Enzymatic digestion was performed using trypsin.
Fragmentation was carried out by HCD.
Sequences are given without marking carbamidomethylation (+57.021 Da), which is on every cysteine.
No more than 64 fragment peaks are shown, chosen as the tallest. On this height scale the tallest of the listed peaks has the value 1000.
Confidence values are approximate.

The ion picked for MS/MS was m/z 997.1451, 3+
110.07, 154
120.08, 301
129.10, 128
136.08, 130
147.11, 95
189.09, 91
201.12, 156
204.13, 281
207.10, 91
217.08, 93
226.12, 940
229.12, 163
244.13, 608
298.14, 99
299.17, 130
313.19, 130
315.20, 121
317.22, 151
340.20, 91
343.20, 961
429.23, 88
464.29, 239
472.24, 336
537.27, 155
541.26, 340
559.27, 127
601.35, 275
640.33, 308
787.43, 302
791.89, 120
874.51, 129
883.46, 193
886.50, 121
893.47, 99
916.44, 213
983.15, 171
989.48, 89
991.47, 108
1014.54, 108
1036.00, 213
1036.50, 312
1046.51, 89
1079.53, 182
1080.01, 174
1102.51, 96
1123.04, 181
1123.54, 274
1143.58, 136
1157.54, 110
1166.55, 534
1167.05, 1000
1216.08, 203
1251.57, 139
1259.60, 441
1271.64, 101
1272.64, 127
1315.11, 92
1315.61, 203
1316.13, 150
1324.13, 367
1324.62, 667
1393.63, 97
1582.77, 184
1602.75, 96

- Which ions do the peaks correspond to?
  y(1) (147.11); y(2) (204.13); y(3) (317.22); y(4) (464.29); y(5) (601.35); y(6) (787.43); y(7) (886.50); y(10) (1272.64); y(13) (1602.75); y(17)++ (1036.00); y(19)++ (1123.04); y(20)++ (1166.55); y(21)++ (1216.08); y(22)++ (1259.60); y(23)++ (1324.13); b(2) (244.13); b(3) (343.20); b(4) (472.24); b(5) (559.27); y(1)-H2O (129.10); y(20)-H2O++ (1157.54); y(23)-H2O++ (1315.11); y(23)-NH3++ (1315.61); b(2)-H2O (226.12); b(5)-H2O (541.26); b(6)-H2O (640.33); a(3) (315.20); prec-NH3+++ (991.47); internal ES-CO (189.09); internal VE-CO (201.12); internal ES (217.08); internal VE (229.12); internal PNK (340.20); internal LVES (429.23); imm(H) (110.07); imm(F) (120.08); y(17)++ isotope (1036.50); y(19)++ isotope (1123.54); y(20)++ isotope (1167.05)

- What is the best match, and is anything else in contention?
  {"[+43.0058]-SLVESVSSSPNKESNEEEQVWHFLGK": "firm"}

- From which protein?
  Inorganic pyrophosphatase 2, mitochondrial (PPA2, Q9H2U2), residues 309 to 334.